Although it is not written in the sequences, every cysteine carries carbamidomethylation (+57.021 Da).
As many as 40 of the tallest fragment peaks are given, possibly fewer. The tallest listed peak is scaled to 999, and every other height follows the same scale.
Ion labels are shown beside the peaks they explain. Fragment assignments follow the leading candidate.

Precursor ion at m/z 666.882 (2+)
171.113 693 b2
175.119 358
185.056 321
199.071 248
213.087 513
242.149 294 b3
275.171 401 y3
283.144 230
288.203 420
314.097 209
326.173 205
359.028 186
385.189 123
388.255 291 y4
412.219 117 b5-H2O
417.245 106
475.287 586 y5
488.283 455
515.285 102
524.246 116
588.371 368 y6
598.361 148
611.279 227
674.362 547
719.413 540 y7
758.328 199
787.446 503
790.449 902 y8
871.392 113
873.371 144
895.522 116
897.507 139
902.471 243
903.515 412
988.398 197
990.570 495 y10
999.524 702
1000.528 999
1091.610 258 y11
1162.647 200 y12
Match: GIATSLAMLSLGAK
Reliability: high, 99%
Modified residues: none; Molecular formula: C58H105N15O18S; Matched intensity: 38%; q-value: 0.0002; Protein match: Alpha-1-antitrypsin homolog (LOC106608112, A0A1S3SAE4); Protein positions: 90-103; Species: Salmo salar; Order not fixed by the main ion series: G1-I2, S5-L6, G12-K14

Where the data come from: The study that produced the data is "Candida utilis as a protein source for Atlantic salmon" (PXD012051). Sample: Salmo salar. The sample: material: blood plasma. Protease: trypsin. These spectra were measured on Q Exactive.